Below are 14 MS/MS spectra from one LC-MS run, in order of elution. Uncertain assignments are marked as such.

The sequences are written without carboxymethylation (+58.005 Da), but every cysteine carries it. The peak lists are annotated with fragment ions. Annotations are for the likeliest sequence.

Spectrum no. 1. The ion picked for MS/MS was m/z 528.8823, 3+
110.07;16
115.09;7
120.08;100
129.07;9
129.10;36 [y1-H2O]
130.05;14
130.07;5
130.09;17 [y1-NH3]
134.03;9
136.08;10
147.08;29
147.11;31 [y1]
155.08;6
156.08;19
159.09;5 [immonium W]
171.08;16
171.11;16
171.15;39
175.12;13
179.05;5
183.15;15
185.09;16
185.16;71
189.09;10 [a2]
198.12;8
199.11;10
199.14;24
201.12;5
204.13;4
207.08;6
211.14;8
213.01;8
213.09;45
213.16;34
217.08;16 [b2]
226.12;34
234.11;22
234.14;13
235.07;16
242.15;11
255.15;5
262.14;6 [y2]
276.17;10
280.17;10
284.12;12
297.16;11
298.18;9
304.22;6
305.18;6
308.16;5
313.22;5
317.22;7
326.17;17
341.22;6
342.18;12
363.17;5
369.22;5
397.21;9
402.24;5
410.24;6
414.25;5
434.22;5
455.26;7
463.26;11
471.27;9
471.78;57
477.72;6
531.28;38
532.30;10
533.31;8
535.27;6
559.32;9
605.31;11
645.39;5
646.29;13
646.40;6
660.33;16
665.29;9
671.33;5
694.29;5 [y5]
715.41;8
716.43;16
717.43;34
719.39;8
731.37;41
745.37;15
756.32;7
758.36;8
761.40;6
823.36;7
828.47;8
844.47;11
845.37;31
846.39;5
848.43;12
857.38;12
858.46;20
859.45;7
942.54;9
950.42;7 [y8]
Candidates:
1) TDCQEGAKDMWDK (prob. 0.65)

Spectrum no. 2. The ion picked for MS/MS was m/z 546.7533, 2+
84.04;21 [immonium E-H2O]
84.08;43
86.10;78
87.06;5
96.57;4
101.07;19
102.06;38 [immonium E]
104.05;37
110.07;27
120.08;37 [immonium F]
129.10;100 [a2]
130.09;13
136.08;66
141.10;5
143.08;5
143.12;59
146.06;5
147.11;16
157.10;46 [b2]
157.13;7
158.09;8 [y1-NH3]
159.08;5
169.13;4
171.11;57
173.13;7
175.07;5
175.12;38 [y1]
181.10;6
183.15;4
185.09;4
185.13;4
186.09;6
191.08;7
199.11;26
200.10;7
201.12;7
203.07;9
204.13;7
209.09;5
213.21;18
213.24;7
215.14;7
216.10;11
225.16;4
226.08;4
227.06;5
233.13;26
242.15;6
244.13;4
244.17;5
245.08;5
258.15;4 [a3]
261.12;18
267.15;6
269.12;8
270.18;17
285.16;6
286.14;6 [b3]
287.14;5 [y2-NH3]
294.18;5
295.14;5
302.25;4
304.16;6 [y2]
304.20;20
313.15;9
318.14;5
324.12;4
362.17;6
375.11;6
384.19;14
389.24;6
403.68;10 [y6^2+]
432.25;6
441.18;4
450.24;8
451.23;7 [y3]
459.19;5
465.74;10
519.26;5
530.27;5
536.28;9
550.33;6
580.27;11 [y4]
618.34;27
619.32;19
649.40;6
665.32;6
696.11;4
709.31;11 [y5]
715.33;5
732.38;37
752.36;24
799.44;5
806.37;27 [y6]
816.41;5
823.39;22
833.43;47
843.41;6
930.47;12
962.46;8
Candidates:
1) GVEPEEFER as its M+1 isotope (prob. 0.95)
Chemical formula: C47H70N12O18
Intensity explained: 25%
Order not shown by the fragments: G1-V2

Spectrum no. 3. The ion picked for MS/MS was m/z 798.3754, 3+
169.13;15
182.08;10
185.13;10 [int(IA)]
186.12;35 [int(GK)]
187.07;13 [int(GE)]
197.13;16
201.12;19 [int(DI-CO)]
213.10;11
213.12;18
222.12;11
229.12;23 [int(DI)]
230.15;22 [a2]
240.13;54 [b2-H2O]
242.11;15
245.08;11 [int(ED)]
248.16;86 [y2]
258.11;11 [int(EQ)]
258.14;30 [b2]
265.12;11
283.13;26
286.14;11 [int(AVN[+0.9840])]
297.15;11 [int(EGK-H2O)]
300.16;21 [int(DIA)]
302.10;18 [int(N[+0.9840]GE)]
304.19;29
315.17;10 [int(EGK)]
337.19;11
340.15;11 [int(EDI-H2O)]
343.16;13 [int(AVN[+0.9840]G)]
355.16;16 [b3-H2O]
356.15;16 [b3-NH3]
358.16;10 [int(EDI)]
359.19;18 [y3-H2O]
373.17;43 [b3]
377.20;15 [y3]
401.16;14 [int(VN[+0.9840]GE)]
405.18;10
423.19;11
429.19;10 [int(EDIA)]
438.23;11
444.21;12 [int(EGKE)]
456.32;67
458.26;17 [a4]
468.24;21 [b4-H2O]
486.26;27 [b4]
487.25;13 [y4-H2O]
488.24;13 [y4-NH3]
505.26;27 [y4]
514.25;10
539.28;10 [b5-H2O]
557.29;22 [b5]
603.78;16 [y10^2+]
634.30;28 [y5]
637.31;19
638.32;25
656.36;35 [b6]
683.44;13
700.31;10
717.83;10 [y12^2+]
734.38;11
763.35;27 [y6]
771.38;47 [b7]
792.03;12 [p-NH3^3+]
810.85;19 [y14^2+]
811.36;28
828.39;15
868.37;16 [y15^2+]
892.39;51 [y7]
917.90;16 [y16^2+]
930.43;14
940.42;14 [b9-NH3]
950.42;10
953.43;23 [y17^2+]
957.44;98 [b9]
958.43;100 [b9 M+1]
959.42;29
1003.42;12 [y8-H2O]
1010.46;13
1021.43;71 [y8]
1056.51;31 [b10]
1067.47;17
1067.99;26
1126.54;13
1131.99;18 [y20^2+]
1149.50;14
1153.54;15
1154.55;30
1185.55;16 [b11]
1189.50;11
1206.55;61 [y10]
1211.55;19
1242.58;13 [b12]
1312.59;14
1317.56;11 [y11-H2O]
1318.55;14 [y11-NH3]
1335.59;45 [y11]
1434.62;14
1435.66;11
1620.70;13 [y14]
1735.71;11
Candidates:
1) KEDIAVN[+0.9840]GEVEGKEEEEQETK as its M+2 isotope (prob. 0.90)
Chemical formula: C98H159N25O44
Intensity explained: 70%
Order not shown by the fragments: G8-E9, T20-K21

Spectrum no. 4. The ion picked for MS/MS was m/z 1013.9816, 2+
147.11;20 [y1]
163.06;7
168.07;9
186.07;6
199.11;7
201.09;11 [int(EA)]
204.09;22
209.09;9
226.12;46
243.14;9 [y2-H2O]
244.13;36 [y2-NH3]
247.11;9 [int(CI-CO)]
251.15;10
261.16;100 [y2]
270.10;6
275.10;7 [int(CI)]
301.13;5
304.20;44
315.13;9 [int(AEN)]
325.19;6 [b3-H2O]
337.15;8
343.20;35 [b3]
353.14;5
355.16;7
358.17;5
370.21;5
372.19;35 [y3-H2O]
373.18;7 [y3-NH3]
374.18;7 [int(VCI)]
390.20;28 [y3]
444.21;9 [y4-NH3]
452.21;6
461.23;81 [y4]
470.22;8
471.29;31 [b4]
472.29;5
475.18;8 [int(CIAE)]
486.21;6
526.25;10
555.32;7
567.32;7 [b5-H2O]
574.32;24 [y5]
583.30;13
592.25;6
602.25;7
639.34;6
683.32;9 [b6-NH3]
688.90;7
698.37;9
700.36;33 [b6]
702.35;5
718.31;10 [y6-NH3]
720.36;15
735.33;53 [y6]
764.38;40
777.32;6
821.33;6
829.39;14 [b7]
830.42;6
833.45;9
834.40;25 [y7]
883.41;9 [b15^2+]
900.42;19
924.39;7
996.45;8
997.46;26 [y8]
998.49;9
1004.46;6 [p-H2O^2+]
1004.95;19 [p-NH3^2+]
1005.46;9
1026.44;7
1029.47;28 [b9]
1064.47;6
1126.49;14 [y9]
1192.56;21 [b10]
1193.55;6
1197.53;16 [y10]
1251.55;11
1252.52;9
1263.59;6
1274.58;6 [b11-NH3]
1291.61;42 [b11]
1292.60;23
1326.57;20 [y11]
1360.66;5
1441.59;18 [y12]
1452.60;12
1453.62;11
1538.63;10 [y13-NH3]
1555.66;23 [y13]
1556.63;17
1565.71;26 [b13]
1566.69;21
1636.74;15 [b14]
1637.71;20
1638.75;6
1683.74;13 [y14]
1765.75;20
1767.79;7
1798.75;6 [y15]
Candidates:
1) KVDKNDEAEYVCIAENK as its M+1 isotope (prob. 0.99)
Chemical formula: C85H136N22O33S
Intensity explained: 60%
Order not shown by the fragments: K1-V2

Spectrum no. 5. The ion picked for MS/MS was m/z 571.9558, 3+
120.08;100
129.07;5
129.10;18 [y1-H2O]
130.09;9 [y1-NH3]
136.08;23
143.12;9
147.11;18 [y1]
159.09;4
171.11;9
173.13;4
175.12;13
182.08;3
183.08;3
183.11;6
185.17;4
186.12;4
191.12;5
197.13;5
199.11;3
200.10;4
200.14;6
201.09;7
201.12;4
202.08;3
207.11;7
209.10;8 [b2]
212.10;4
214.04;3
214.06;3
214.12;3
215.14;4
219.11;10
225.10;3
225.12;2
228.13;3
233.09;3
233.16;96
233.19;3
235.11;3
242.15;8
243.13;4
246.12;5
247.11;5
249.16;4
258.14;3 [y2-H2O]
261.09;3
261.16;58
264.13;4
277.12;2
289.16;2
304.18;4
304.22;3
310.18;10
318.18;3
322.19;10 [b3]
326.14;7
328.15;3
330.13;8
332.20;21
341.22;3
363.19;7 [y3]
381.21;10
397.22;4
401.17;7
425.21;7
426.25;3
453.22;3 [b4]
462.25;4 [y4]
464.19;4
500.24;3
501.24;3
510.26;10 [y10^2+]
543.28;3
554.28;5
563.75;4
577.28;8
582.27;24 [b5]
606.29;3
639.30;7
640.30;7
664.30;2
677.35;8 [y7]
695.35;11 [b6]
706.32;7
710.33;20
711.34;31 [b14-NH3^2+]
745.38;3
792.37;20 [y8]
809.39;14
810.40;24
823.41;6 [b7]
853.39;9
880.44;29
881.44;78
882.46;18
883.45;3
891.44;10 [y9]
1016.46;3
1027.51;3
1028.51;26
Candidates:
1) AHLMEIQVN[+0.9840]GGTVSEK (prob. 0.99)
Chemical formula: C72H120N20O26S
Intensity explained: 19%
Order not shown by the fragments: A1-H2, G10-T12, S14-E15

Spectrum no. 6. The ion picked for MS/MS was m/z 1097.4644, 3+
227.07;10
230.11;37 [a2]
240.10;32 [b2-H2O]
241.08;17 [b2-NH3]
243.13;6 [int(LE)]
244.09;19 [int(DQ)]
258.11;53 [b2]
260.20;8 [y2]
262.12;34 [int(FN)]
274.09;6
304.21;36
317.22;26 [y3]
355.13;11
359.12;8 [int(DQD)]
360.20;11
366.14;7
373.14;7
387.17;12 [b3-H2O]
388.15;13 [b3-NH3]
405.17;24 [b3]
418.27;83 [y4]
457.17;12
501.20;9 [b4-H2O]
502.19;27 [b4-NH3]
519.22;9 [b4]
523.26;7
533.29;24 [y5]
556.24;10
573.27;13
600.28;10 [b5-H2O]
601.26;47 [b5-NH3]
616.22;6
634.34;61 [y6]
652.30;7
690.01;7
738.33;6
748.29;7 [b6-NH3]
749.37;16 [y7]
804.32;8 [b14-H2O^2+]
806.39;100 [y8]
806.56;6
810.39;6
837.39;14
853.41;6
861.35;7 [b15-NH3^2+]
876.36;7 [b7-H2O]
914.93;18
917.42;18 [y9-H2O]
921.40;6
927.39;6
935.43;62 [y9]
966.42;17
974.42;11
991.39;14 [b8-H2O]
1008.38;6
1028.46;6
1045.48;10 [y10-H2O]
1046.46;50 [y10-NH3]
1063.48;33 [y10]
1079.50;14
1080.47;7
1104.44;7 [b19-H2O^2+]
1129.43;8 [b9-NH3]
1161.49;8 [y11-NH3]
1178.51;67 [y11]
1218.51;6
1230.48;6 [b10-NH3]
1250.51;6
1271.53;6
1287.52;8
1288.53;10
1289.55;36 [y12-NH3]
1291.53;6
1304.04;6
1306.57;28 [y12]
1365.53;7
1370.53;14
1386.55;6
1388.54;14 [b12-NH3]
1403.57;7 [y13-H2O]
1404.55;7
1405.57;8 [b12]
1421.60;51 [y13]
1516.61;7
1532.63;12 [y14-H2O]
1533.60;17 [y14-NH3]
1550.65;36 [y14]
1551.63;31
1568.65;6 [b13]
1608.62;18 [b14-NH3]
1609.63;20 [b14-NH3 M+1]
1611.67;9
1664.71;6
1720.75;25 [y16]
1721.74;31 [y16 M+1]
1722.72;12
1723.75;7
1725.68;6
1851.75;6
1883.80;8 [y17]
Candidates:
1) QEFNVM[+15.9949]EDHTGTYGLEDQDQEGDTDTGLK as its M+2 isotope (prob. 0.99)
Chemical formula: C135H202N36O58S
Intensity explained: 75%
Order not shown by the fragments: Q1-E2, V5-T12, G14-L15, L28-K29

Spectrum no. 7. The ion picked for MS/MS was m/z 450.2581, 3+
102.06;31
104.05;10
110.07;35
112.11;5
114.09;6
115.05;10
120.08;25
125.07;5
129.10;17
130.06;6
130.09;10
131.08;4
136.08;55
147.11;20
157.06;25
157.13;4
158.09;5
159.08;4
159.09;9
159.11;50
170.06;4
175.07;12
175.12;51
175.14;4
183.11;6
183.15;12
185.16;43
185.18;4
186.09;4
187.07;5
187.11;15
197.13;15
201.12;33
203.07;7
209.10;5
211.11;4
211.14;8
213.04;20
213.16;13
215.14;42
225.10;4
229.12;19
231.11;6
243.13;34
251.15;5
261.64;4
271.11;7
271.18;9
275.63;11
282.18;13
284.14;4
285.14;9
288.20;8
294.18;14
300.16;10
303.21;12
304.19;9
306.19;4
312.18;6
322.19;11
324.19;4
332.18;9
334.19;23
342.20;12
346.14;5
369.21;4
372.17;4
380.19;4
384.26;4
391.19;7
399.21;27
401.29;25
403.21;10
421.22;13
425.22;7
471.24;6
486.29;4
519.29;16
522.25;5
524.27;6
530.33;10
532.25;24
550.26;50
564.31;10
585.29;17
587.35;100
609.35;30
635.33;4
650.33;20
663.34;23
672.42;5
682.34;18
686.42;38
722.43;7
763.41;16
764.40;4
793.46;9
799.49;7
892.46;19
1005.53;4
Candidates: no confident match

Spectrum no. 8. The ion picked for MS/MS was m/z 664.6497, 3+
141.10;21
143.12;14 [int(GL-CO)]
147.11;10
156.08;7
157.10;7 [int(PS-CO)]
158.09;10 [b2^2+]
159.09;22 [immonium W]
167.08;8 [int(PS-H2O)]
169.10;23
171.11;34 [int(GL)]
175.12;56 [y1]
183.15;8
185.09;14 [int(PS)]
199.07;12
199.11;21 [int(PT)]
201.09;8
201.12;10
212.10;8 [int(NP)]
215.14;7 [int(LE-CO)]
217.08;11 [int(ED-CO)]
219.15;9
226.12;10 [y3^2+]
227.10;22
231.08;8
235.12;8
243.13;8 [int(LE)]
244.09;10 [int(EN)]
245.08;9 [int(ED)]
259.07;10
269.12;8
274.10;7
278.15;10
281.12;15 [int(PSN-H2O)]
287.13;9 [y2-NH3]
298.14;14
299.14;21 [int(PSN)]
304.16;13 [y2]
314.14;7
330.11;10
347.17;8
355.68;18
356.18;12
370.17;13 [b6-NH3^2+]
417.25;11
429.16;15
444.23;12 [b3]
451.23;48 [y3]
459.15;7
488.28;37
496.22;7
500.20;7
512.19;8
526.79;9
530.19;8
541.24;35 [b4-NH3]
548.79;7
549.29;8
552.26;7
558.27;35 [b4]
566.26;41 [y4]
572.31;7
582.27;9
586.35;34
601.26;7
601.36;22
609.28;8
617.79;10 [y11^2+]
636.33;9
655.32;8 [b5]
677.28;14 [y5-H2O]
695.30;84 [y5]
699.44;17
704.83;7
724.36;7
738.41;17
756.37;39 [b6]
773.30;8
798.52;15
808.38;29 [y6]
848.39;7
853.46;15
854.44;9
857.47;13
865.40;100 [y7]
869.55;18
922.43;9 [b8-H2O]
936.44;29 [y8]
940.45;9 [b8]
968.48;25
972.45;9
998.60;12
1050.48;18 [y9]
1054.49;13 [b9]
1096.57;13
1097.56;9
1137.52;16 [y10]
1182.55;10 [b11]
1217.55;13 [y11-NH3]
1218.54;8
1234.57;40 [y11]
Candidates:
1) KWENPTPSNAGLEDFER as its M+2 isotope (prob. 0.99)
Chemical formula: C87H128N24O30
Intensity explained: 58%
Order not shown by the fragments: K1-W2

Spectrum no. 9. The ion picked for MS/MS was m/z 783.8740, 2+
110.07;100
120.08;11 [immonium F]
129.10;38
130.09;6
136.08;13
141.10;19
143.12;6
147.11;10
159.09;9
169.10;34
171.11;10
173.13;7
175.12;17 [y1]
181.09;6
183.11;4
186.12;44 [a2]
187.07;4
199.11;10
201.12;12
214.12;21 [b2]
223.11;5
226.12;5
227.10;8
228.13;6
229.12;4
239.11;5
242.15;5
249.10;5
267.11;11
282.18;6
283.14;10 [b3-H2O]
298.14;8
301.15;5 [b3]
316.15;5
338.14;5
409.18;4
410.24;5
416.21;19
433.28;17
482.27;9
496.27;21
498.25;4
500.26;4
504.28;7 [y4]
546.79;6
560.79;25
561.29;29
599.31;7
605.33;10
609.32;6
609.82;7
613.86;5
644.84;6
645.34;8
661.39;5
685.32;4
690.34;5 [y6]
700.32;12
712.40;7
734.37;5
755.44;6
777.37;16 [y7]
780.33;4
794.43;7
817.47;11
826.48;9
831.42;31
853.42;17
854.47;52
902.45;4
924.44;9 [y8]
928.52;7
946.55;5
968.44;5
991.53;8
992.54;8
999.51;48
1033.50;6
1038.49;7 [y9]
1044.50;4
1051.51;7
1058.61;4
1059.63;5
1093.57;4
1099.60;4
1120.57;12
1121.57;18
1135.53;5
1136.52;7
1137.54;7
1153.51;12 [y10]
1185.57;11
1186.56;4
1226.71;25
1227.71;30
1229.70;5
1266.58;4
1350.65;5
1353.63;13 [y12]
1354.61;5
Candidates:
1) NVSLN[+0.9840]NFSADEVTR (prob. 0.90)
2) NVSLNN[+0.9840]FSADEVTR (prob. 0.05)
Chemical formula: C65H103N19O26
Intensity explained: 15%
Order not shown by the fragments: N1-V2, A9-D10, E11-T13

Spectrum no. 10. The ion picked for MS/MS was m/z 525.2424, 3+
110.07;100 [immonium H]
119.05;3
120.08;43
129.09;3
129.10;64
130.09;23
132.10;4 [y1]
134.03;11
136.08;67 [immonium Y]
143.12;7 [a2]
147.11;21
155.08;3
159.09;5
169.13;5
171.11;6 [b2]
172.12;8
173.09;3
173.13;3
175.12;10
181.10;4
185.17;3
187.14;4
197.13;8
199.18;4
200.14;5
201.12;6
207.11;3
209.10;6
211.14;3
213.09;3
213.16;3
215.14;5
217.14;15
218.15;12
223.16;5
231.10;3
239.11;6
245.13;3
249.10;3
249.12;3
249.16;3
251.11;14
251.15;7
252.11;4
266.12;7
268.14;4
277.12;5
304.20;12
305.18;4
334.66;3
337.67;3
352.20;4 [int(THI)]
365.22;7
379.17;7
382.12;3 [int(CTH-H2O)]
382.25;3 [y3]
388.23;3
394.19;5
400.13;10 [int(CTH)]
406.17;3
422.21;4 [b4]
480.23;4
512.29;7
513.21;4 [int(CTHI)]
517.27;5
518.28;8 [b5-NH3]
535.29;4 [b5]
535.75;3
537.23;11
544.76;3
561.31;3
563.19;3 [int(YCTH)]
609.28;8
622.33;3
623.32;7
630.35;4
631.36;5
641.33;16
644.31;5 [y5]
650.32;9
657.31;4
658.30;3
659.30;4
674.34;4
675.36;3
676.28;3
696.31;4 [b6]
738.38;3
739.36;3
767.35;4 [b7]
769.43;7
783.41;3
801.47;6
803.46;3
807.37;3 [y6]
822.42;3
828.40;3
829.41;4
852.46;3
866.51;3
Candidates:
1) GLHNLCAYCTHIL (prob. 0.75)

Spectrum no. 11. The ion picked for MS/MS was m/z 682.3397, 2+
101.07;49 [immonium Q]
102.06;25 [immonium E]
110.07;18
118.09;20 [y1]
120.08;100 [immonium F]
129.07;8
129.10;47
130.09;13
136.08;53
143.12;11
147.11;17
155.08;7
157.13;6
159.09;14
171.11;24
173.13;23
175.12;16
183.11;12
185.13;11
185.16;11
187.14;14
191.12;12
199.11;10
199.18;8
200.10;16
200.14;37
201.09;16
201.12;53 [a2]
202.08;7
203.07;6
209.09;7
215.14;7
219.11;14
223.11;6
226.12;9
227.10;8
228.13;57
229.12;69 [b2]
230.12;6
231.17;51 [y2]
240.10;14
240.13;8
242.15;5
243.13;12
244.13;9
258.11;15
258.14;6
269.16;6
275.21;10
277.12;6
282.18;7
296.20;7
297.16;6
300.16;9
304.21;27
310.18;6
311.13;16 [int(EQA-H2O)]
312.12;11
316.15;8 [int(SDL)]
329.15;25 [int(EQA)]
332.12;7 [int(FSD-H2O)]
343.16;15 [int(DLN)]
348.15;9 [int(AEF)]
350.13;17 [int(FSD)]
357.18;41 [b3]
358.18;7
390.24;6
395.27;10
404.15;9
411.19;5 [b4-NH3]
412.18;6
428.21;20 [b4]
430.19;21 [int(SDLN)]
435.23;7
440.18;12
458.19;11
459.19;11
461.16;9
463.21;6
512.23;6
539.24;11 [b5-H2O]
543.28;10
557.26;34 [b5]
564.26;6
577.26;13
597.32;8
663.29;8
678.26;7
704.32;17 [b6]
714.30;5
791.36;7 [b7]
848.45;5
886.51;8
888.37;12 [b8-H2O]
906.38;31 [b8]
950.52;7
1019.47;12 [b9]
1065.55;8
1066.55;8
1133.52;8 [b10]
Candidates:
1) VEQAEFSDLNLV (prob. 0.99)
Chemical formula: C60H94N14O22
Intensity explained: 44%
Order not shown by the fragments: V1-E2

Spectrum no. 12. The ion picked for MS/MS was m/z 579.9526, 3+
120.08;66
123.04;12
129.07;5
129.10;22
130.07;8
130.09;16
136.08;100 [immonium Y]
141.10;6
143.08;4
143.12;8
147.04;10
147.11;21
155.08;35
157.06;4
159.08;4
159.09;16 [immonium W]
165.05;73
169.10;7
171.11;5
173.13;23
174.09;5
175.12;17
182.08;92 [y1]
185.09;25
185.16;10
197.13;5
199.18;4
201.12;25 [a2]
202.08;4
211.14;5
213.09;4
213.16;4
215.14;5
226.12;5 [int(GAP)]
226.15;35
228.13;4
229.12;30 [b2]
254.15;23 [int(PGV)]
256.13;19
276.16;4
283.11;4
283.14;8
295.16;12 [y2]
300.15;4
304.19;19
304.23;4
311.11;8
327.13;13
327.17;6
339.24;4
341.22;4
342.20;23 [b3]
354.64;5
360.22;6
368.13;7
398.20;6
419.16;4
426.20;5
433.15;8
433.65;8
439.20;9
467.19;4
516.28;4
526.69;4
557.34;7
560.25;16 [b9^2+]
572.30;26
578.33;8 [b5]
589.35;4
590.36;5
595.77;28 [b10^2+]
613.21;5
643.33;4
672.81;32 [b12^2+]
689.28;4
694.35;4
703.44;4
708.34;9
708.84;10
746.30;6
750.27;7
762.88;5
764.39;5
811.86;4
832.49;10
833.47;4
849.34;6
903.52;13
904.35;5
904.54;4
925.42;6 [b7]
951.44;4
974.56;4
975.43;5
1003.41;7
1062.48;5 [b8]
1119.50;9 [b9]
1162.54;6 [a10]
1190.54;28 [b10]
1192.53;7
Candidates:
1) DLLVHWCHGAPGVIY (prob. 0.99)
Chemical formula: C81H116N20O21S
Intensity explained: 37%
Order not shown by the fragments: D1-L2, V4-H5, W6-C7, P11-G12

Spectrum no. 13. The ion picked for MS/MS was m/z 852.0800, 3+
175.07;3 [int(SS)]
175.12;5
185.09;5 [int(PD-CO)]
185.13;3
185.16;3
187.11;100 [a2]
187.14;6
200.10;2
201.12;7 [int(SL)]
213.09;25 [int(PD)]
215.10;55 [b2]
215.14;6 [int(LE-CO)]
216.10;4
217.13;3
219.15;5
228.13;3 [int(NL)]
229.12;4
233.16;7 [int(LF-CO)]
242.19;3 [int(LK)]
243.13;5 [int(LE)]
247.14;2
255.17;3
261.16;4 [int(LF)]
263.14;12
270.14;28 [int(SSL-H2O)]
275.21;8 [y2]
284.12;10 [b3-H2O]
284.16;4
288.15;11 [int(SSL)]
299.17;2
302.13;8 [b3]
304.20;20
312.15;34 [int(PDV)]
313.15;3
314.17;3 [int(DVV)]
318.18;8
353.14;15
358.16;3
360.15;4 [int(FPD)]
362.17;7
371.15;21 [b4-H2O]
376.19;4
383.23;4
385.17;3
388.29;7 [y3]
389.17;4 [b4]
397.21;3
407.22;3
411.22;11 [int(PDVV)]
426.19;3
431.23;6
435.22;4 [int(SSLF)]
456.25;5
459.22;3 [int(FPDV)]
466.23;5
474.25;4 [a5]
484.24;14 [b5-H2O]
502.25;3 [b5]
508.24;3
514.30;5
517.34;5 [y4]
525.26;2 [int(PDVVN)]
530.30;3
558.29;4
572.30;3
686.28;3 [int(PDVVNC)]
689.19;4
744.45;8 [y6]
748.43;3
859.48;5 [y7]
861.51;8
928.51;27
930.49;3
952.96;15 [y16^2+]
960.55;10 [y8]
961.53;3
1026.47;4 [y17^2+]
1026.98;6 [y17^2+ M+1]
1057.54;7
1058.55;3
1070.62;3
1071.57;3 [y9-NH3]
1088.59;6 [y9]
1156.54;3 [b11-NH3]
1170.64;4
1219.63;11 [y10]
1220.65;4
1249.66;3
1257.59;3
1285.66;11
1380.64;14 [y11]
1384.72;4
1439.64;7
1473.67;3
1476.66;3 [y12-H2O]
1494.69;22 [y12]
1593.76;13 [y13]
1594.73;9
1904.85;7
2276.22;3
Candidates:
1) DVSSLFPDVVNCMQTDNLELKK as its M+1 isotope (prob. 0.99)
Chemical formula: C109H177N27O39S2
Intensity explained: 65%
Order not shown by the fragments: D1-V2, P7-V9, N17-L18

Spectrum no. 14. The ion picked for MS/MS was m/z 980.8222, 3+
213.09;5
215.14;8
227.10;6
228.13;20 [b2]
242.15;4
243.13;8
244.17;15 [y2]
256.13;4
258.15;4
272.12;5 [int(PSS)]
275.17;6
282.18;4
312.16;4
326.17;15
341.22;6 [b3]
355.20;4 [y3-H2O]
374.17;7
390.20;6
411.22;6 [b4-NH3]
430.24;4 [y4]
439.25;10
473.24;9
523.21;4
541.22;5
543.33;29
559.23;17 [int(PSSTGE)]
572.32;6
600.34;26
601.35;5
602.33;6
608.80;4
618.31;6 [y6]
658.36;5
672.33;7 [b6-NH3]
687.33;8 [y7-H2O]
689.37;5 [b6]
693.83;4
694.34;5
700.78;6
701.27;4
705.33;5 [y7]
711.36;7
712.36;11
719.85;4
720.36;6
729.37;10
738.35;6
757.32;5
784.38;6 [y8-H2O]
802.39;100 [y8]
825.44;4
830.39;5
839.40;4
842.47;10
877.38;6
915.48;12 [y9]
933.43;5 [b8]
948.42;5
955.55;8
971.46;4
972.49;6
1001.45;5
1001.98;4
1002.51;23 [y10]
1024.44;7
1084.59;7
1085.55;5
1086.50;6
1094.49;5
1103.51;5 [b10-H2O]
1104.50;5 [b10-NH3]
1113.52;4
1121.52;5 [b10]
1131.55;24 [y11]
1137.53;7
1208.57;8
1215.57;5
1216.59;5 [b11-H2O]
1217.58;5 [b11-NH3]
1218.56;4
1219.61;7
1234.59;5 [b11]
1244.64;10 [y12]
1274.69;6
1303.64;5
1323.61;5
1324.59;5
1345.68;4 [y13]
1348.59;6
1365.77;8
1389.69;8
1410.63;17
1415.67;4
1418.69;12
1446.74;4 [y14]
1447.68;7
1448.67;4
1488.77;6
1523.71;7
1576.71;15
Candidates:
1) LNLSNFEDSTLSTATTLESIPSSTGEPK as its M+1 isotope (prob. 0.99)
Chemical formula: C125H203N31O50
Intensity explained: 40%
Order not shown by the fragments: L1-N2, S4-F6, E7-D8, S9-T10, S12-A14, S23-T24, G25-E26, P27-K28

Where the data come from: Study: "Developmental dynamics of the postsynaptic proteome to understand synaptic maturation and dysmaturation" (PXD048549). The study covers Callithrix jacchus and Mus musculus. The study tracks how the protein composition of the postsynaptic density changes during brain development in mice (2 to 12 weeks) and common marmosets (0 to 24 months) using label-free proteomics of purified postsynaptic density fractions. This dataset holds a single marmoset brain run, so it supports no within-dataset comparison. Experimental condition: health: normal; time: adult; extract: postsynaptic density fraction. The proteins were cleaved with trypsin. Mass spectrometer: Q Exactive HF-X. Fragmentation method: HCD.